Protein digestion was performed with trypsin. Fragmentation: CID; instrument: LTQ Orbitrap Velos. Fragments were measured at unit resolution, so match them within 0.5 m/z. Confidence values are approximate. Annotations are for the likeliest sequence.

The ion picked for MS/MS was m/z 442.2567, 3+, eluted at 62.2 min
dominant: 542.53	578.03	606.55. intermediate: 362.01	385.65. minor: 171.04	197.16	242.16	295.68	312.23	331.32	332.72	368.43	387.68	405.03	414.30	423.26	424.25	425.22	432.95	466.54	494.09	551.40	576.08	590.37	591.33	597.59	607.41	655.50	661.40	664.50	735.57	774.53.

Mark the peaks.
590.37 → y4
661.40 → y5 +A
387.68 → y6++ +L
494.09 → y8++ +VI
542.53 → y9++ +P
362.01 → y9+++
578.03 → y10++ +A
385.65 → y10+++
606.55 → y11++ +G
171.04 → b2 +LG
242.16 → b3 +A
551.40 → b6 +PVI
664.50 → b7 +L
735.57 → b8 +A
591.33 → y4 M+1

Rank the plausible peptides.
LGAPVILAFMHR (prob. 0.99)

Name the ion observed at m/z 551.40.
m/z 551.40 is b6: the first 6 residues (LGAPVI), charge 1+.

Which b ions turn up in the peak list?
b2, b3, b6, b7 and b8.